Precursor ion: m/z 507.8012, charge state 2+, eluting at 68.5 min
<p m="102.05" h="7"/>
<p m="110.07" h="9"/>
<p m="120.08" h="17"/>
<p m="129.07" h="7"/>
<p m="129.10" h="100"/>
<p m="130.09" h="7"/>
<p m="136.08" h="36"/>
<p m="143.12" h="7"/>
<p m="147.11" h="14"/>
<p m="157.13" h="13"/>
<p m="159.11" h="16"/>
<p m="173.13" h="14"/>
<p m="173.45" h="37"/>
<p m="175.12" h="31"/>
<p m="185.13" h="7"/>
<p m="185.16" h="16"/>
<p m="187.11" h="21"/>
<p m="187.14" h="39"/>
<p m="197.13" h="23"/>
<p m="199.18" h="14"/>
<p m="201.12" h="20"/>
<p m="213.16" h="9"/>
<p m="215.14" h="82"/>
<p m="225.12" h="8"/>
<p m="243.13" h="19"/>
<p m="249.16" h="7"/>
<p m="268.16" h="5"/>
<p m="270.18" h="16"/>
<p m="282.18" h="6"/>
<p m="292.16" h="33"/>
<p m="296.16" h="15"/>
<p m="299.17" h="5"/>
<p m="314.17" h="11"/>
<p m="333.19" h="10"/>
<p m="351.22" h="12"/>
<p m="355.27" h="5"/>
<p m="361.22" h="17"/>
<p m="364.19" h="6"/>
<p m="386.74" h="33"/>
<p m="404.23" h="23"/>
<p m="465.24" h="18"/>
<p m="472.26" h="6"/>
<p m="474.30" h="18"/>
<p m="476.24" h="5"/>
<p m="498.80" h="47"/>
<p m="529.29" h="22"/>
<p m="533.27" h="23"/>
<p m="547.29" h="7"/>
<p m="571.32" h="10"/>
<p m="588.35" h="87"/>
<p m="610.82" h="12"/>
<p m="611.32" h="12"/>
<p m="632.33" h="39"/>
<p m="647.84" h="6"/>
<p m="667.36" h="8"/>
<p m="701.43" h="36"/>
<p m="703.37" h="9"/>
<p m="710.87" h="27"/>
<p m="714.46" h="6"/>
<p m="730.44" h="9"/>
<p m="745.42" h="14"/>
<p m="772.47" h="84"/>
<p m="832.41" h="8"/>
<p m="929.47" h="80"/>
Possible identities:
1) EIALNIK[+58.0055]R (prob. 75%)
2) something else (prob. 25%)
Neutral mass: 1013.588 Da
Ions assigned: 588.35 y4, 772.47 y6, 215.14 a2, 498.80 precursor-H2O^2, 701.43 y5, 386.74 y6^2, 175.12 y1, 243.13 b2, 474.30 y3, 361.22 y2, 296.16 b3-H2O, 351.22 y5^2, 314.17 b3, 571.32 y4-NH3, 225.12 b2-H2O, 102.05 a1, 299.17 internal ALN

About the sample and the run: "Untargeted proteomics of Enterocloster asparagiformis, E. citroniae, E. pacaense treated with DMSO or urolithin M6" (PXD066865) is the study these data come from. Conditions of this sample: material: cell lysate; treatment: vehicle (DMSO); time: 4 h. Protease for the digest: trypsin. The instrument in this experiment was Orbitrap Fusion.